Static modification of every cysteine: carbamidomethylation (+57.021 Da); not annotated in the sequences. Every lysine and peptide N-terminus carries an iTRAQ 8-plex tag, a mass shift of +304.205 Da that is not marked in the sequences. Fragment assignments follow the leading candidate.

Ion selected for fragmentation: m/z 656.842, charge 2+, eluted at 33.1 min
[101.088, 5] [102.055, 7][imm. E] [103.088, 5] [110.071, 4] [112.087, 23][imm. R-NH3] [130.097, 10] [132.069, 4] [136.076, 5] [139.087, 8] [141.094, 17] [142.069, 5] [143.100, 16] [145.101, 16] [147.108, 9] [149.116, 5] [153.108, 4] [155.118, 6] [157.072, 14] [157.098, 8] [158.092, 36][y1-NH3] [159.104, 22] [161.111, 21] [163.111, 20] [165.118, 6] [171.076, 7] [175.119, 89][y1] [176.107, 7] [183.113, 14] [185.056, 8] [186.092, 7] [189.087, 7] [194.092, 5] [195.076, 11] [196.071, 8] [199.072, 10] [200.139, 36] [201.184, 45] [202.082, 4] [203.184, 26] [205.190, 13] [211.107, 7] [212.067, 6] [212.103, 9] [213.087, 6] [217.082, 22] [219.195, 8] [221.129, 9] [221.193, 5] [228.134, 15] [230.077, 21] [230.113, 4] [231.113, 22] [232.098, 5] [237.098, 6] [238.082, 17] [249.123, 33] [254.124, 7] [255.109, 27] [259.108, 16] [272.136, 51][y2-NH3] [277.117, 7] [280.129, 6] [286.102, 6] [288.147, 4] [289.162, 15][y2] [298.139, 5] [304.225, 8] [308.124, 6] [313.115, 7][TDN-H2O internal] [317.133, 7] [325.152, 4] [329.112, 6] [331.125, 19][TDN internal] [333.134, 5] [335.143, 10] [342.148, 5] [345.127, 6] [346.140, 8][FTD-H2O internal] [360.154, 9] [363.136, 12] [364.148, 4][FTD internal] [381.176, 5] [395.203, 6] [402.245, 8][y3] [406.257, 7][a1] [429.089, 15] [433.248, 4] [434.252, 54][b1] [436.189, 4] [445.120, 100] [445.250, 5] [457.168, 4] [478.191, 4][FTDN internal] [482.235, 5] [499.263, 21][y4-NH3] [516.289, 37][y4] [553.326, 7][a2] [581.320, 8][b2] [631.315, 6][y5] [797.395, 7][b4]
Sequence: EFTDNINR (prob. 99%)
Mods: only the fixed ones
Formula: C49[13C]7H89N16[15N]O19
Calculated monoisotopic mass: 1311.6726 Da
Cleavages seen: 7 of 7
From protein: Iron-sulfur cluster co-chaperone protein HscB (Hscb, D3ZME7)
Position in protein: 193-200
Observed mass: 1311.669 Da

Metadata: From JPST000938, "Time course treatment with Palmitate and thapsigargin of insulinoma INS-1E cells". The sample under study is from Rattus rattus. Sample conditions: material: INS-1E insulinoma cells; strain: INS-1E. The digest was prepared with trypsin. These are HCD spectra acquired on LTQ Orbitrap Velos.